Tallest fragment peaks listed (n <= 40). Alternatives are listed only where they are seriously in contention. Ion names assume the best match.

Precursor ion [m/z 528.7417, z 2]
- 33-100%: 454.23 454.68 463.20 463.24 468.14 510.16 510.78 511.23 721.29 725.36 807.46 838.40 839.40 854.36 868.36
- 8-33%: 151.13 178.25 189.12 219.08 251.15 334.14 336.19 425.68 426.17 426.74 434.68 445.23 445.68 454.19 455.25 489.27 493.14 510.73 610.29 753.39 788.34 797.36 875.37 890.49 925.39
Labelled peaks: y2 +GL at 189.12, y3 +F at 336.19, b6 at 721.29, b7 +F at 868.36, b7^2+ at 434.68, b8 +G at 925.39, b8^2+ at 463.20, b7-18^2+ at 425.68, b7-17^2+ at 426.17, b8-18^2+ at 454.19, b8-17^2+ at 454.68
Putative peptide: TRM[Oxidation]DSNFGL
Posterior probability: 90%
Not ruled out: none close
Formula: C43H69N13O16S; Calculated mass: 1055.4706 Da; Matched intensity: 30%; Bonds covered: 3 of 8; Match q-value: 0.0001; From protein: Histone-lysine N-methyltransferase SUV39H1 (SUV39H1, O43463); Position in protein: 377-385

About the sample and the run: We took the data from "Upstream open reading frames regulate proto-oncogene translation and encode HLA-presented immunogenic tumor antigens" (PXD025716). The origin of the sample is Homo sapiens. Experimental condition: material: CD34-enriched hematopoietic progenitor cells from mobilized blood; clinical group: benign (no hematological malignancy); extract: HLA class I peptides (W6/32 immunoaffinity); method: nano-LC-MS/MS, Orbitrap Fusion Lumos, CID, positive. The peptides were not produced by a protease digestion step. Note that fragmentation was by CID.